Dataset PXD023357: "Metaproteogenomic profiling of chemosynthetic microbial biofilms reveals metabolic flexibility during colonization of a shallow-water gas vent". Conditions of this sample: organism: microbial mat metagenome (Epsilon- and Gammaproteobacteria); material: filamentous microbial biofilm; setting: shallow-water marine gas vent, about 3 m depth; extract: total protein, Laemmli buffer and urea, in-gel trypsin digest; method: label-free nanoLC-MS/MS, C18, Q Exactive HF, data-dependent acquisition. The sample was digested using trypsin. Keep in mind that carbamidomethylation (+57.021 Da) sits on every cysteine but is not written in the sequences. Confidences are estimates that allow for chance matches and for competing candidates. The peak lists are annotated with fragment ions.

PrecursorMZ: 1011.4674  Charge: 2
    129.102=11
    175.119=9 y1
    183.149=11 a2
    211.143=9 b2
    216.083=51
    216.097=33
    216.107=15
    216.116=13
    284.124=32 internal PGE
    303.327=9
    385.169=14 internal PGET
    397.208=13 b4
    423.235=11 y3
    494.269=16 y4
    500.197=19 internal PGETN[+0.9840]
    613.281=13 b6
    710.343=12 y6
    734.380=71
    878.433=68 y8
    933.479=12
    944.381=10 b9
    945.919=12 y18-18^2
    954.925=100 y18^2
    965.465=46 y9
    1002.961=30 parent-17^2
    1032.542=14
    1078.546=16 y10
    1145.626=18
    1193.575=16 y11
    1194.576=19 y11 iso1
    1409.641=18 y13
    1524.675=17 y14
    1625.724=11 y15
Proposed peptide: IPGETN[+0.9840]TDDLSPASEAFTR (prob. 99%)
Modified residues: deamidation on N6
Monoisotopic mass: 2020.9225 Da
Mass error: -1.1 ppm
Bonds covered: 13 of 18
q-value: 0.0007
Residues whose order the peaks leave open: G3-E4, T7-D8, P12-A13, S14-E15, F17-T18